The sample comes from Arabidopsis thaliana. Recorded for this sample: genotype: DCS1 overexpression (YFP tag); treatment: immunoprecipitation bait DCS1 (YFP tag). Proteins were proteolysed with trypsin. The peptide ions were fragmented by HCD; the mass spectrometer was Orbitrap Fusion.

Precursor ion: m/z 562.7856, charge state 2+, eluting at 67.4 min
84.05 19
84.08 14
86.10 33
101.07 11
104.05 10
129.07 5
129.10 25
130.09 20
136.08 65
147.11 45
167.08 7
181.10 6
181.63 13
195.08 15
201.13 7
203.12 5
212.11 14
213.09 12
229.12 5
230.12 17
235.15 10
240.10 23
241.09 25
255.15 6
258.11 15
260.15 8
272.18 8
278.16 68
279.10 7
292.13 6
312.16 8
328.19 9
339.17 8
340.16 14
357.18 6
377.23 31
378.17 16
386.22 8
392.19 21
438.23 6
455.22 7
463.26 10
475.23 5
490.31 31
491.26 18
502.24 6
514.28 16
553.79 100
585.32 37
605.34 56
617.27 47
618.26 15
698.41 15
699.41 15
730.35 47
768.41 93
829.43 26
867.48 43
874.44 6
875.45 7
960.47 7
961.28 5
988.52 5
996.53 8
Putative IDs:
- QEVYDIVMK [0.99]
Modified residues: none
Molecular formula: C50H81N11O16S
Monoisotopic mass: 1123.5583 Da
Explained intensity: 78%
Backbone bonds with an ion: 7 of 8
Neutral mass: 1123.557 Da
Termini: one end was not made by the enzyme
Assigned peaks:
- y1+ +K, 147.11
- y2+ +M, 278.16
- y3+ +V, 377.23
- y4+ +I, 490.31
- y5+ +D, 605.34
- y6+ +Y, 768.41
- y7+ +V, 867.48
- b2+ +QE, 258.11
- b3+ +V, 357.18
- y1-H2O+, 129.10
- y1-NH3+, 130.09
- y2-H2O+, 260.15
- b2-H2O+, 240.10
- b2-NH3+, 241.09
- b3-H2O+, 339.17
- b3-NH3+, 340.16
- b4-H2O+, 502.24
- b5-H2O+, 617.27
- b6-H2O+, 730.35
- b7-H2O+, 829.43
- b8-H2O+, 960.47
- a1+, 101.07
- a2+, 230.12
- parent-H2O++, 553.79
- int. EV-CO, 201.13
- int. EV, 229.12
- int. YD, 279.10
- int. DIV, 328.19
- int. VYD, 378.17
- int. EVY, 392.19
- int. VYDI, 491.26
- immonium E-H2O, 84.05
- immonium K-NH3, 84.08
- immonium L/I, 86.10
- immonium M, 104.05
- immonium Y, 136.08